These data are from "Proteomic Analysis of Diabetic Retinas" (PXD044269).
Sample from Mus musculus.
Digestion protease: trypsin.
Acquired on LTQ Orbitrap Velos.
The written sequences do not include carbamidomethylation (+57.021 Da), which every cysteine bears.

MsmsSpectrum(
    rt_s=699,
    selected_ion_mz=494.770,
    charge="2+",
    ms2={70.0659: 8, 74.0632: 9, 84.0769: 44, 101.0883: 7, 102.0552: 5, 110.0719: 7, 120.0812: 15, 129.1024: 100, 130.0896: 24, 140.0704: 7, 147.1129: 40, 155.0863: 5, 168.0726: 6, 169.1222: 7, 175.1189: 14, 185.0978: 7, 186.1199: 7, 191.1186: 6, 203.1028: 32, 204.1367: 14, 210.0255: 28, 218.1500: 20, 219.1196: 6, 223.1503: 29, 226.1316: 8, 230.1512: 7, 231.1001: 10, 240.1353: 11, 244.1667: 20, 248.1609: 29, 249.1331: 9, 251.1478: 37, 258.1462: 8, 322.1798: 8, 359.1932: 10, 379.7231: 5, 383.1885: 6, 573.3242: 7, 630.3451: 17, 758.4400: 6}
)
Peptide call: TEKGPVETK (prob. 99%)
Modified residues: none
Theoretical neutral mass: 987.5237 Da
Backbone bonds with an ion: 5 of 8
Source protein: Neural cell adhesion molecule 1 (Ncam1, P13595)
Location: 1075-1083
Order not shown by the fragments: T1-E2, P5-E7
Peak assignments:
m/z 129.1024: y1-H2O
m/z 147.1129: y1
m/z 203.1028: a2
m/z 248.1609: y2
m/z 630.3451: y6
m/z 231.1001: b2
m/z 359.1932: b3
m/z 70.0659: P immonium
m/z 230.1512: y2-H2O
m/z 573.3242: y5
m/z 758.4400: y7
m/z 102.0552: E immonium
m/z 379.7231: y7^2+